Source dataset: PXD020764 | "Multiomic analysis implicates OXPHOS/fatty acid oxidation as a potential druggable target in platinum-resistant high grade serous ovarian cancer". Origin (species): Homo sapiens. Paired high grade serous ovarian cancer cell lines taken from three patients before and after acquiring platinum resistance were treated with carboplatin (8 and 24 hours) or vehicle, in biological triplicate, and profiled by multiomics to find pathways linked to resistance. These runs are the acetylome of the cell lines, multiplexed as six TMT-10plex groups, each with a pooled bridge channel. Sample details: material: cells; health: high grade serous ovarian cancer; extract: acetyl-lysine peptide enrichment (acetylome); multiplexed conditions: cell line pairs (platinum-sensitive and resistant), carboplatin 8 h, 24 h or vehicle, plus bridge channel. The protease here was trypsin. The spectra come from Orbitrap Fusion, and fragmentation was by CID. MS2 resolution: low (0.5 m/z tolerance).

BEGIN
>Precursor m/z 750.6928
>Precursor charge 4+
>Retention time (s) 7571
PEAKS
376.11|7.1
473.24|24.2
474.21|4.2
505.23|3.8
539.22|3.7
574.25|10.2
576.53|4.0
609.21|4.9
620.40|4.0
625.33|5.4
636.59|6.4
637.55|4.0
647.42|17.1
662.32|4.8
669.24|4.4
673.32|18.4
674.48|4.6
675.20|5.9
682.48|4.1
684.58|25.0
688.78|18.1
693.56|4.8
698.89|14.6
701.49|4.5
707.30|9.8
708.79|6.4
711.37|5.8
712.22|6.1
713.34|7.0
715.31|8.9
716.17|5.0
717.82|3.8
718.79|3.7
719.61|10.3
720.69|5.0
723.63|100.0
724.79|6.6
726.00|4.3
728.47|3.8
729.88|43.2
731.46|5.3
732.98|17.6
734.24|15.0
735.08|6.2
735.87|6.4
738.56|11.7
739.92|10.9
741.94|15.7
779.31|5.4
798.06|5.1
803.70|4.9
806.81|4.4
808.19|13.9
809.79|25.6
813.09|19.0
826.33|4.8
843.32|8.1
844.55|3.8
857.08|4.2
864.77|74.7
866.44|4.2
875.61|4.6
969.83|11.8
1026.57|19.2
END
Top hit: (+229.16)-VNVPVIGGHAGK(+42.01)TIIPLISQC(+57.02)TPK(+229.16)
Probability: 90%
Modified residues: a TMT 6/10/11-plex tag on the N-terminus, acetylation on K12, carbamidomethylation on C21 and a TMT 6/10/11-plex tag on K24
Calculated mass: 2998.7407 Da
Intensity explained: 28%
Cleavages seen: 9 of 23
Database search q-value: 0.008
Neutral mass: 2998.742 Da
Residues the ladder does not order: V1-V5, I6-I14, P16-L17, S19-Q20
Peak assignments:
| m/z | ion |
|---|---|
| 376.11 | y1 |
| 473.24 | y2 |
| 574.25 | y3 |
| 734.24 | y4 |
| 738.56 | b5 |
| 808.19 | b14^2 |
| 864.77 | b15^2 |
| 969.83 | b17^2 |
| 1026.57 | b18^2 |
| 843.32 | b22^3 |
| 474.21 | y2 isotope |
| 735.08 | y4 isotope |